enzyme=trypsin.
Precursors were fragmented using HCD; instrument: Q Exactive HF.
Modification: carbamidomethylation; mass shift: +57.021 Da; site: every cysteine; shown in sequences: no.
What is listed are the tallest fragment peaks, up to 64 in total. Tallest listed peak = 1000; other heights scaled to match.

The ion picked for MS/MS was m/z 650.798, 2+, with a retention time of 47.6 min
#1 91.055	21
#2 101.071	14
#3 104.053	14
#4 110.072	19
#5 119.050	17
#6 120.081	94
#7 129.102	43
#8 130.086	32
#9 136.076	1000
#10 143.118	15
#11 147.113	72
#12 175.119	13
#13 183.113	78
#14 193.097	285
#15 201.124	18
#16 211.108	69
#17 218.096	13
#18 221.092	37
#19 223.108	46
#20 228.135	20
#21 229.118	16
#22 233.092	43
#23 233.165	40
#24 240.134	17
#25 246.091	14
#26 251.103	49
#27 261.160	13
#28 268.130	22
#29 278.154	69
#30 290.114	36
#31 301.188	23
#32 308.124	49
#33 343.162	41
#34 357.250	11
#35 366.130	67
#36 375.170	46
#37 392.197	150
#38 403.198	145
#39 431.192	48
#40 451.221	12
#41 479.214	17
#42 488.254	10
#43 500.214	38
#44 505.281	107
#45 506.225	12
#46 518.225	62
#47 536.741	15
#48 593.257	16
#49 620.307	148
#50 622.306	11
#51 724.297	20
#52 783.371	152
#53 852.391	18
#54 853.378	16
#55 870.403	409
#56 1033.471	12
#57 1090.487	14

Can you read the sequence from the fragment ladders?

The 2+ precursor ion, m/z 650.798, has neutral mass 1299.581 Da.

y ladder from the C-terminus, baseline water + proton = 19.018:
y1 147.113: +128.095 = K
y2 278.154: +131.041 = M
y3 392.197: +114.043 = N
y4 505.281: +113.084 = L/I
y5 620.307: +115.026 = D
y6 783.371: +163.064 = Y
y7 870.403: +87.032 = S
y8 1033.471: +163.068 = Y
y9 1090.487: +57.016 = G
Difference between MH+ and the last y ion: 210.10 = an unresolved gap

Starting from a proton (1.007), the b series reads from the N-terminus:
b? 211.108: +210.101 = an unresolved gap
b? 268.130: +57.022 = G
b? 431.192: +163.062 = Y
b? 518.225: +87.033 = S

Putting the steps together: [210.101]GYSYDLNMK. This is not a full sequence. L stands for leucine or isoleucine, which have the same mass.

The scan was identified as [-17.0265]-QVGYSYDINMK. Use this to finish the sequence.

[-17.0265]-QV weighs 210.100, for the gap of 210.101.
Whole peptide: calculated 1299.581 Da, measured 1299.581.

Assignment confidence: 0.99
Ions assigned: 147.113 is y1, 278.154 is y2, 392.197 is y3, 505.281 is y4, 620.307 is y5, 783.371 is y6, 870.403 is y7, 1033.471 is y8, 1090.487 is y9, 211.108 is b2, 268.130 is b3, 431.192 is b4, 518.225 is b5, 129.102 is y1-H2O, 130.086 is y1-NH3, 375.170 is y3-NH3, 488.254 is y4-NH3, 852.391 is y7-H2O, 853.378 is y7-NH3, 536.741 is y9-H2O 2+, 193.097 is b2-H2O, 251.103 is b3-NH3, 500.214 is b5-H2O, 183.113 is a2, 240.134 is a3, 403.198 is a4, 201.124 is int(DI-CO), 218.096 is int(NM-CO), 221.092 is int(GY), 228.135 is int(IN), 229.118 is int(DI), 246.091 is int(NM), 290.114 is int(GYS-H2O), 308.124 is int(GYS), 343.162 is int(DIN), 366.130 is int(SYD), 479.214 is int(SYDI), 506.225 is int(YDIN), 101.071 is immonium Q, 104.053 is immonium M, 136.076 is immonium Y